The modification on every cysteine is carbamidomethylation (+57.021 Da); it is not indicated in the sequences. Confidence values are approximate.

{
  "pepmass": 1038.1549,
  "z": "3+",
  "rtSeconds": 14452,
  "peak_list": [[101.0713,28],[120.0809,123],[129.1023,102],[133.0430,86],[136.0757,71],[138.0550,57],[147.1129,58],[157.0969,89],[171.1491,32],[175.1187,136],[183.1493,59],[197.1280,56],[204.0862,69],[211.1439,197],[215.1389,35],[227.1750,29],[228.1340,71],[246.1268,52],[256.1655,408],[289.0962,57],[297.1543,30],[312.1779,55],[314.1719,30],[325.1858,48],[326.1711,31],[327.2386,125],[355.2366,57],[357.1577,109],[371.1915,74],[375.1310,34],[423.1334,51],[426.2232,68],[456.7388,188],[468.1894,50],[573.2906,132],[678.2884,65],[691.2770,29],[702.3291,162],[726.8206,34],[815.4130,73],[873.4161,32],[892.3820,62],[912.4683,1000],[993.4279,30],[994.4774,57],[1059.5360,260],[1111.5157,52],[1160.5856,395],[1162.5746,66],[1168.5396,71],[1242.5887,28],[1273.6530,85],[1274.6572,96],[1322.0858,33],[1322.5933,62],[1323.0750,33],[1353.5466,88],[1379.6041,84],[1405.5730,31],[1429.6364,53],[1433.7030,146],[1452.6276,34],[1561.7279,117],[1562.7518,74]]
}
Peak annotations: 101.0713: imm(Q) | 120.0809: imm(F) | 129.1023: a2 | 133.0430: imm(C(cam)) | 157.0969: b2 | 175.1187: y1 | 183.1493: int. PI-CO | 197.1280: int. IT-H2O | 211.1439: int. PI | 215.1389: int. IT | 228.1340: int. VQ | 256.1655: b3 | 289.0962: int. QC | 312.1779: y2 | 314.1719: int. VVD | 327.2386: a4 | 355.2366: b4 | 371.1915: int. GVVD | 375.1310: int. VDC | 423.1334: int. DCF | 426.2232: y3 | 456.7388: y7^2+ | 573.2906: y4 | 702.3291: y5 | 815.4130: y6 | 892.3820: b8 | 912.4683: y7 | 993.4279: b9 | 1059.5360: y8 | 1160.5856: y9 | 1168.5396: y20^2+ | 1273.6530: y10 | 1274.6572: y10 13C | 1322.0858: y22^2+ | 1322.5933: y22^2+ 13C | 1353.5466: b13 | 1379.6041: y23^2+ | 1433.7030: y11 | 1452.6276: b14 | 1561.7279: y12
Assignment: VGVVDCFDTSTGDVVQCITFPIEFNHR
Chance of being right: 0.99
PTMs: only the fixed ones | Chemical formula: C136H206N36O44S2 | Error: -0.0 ppm | Explained intensity: 81% | Protein match: Calicin (CCIN, Q13939) | Protein's organism: Homo sapiens | Stretches of unproven order: V1-G2, C6-F7, S10-D13

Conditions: Sample origin: Homo sapiens. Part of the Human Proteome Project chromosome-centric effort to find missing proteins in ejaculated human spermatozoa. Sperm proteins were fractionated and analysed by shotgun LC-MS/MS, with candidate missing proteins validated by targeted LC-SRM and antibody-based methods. The sample: material: ejaculated spermatozoa. The proteins had been digested by trypsin. The peptide ions were fragmented by HCD.